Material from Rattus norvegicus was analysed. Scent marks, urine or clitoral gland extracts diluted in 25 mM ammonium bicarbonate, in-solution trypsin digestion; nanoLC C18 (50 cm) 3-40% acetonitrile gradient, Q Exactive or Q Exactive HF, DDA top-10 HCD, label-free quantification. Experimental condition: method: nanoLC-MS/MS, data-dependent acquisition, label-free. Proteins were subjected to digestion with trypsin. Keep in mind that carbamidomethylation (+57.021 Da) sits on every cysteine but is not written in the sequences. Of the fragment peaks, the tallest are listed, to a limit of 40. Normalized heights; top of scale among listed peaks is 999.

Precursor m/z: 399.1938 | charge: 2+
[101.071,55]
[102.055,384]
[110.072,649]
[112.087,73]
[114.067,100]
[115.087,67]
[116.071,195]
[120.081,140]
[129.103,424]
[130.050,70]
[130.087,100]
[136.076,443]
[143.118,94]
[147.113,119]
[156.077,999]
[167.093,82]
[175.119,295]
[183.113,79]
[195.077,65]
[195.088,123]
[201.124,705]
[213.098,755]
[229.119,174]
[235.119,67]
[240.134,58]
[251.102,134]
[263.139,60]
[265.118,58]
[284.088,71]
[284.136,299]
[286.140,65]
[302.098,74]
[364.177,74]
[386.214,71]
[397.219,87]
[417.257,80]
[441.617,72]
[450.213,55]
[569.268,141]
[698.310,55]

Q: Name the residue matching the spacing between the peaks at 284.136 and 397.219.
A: That is a gap of 113.083, so it matches leucine or isoleucine (L/I) (residue mass 113.084).

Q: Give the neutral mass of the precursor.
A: 796.373 Da, the result of (m/z minus 1.00728) times 2.

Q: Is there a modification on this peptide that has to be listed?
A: The answer is no.

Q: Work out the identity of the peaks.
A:
* 156.077 = y1 +H
* 213.098 = y2 +G
* 284.136 = y3 +A
* 397.219 = y4 +L
* 569.268 = y6 +GD
* 698.310 = y7 +E
* 229.119 = b2 +VE
* 286.140 = b3 +G
* 195.088 = y2-H2O
* 201.124 = a2
* 284.088 = int(EGD-H2O)
* 302.098 = int(EGD)
* 102.055 = E immonium
* 110.072 = H immonium

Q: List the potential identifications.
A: VEGDLAGH - 0.99

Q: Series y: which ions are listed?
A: y1, y2, y3, y4, y6 and y7.

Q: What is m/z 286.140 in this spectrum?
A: The ion b3 gives the peak at m/z 286.140; it corresponds to the first 3 residues (VEG), charge 1+.